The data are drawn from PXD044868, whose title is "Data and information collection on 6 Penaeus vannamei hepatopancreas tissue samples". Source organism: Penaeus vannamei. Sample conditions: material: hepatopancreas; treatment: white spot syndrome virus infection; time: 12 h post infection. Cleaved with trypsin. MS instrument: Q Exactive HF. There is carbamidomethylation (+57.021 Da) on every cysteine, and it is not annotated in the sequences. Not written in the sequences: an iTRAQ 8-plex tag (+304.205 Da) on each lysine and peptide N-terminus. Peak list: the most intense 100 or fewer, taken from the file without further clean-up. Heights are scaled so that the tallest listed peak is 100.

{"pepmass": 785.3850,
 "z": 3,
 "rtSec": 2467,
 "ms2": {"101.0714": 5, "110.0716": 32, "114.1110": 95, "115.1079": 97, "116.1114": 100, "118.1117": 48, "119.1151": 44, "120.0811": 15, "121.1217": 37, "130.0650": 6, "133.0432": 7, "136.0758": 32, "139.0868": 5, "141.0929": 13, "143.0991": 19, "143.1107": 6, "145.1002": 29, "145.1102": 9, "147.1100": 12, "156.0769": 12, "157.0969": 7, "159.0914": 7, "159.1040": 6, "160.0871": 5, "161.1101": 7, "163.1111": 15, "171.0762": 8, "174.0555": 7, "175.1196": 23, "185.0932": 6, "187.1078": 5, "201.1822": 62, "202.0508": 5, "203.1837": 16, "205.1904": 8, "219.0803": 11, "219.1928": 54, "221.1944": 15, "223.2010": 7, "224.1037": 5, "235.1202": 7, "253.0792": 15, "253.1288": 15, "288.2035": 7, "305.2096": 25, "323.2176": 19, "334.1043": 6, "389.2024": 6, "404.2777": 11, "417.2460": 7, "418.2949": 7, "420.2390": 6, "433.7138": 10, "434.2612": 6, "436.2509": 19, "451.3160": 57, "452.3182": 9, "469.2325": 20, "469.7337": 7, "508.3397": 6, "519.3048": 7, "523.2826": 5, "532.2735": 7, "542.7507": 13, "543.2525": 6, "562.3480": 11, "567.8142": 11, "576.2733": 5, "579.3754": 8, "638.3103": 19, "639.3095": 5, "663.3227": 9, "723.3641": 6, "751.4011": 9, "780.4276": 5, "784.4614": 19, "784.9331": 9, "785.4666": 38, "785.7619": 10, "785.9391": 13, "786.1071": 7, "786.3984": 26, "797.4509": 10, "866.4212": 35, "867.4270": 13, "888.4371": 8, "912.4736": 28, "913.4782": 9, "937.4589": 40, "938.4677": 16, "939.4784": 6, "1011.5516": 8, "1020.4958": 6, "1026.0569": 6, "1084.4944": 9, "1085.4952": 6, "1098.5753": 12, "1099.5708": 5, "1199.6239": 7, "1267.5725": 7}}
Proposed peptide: MSDLDAM[Oxidation]ATSVDW[Dioxidation]QK, probability 0.90
Mods: oxidation on M7 and dioxidation on W13 | Formula: C85[13C]14H160N24[15N]2O35S2 | Explained intensity: 50% | Species: Penaeus vannamei | Measured neutral mass: 2353.133 Da | Order not fixed by the main ion series: none
Ion assignments: immonium Q = 101.0714, tag reporter = 114.1110, tag reporter = 115.1079, tag reporter = 116.1114, tag reporter = 118.1117, tag reporter = 119.1151, tag reporter = 121.1217, immonium W = 159.0914, whole tag = 305.2096, int DAM[Oxidation] = 334.1043, b1 = 436.2509, y1 = 451.3160, y1 isotope = 452.3182, b2 = 523.2826, y2-NH3 = 562.3480, y2 = 579.3754, b3 = 638.3103, b3 isotope = 639.3095, b4 = 751.4011, y3-NH3 = 780.4276, y3 = 797.4509, b5 = 866.4212, b5 isotope = 867.4270, y4 = 912.4736, y4 isotope = 913.4782, b6 = 937.4589, b6 isotope = 938.4677, b6 2nd isotope = 939.4784, y5 = 1011.5516, b7-CH4SO = 1020.4958, b7 = 1084.4944, b7 isotope = 1085.4952, y6 = 1098.5753, y6 isotope = 1099.5708, y7 = 1199.6239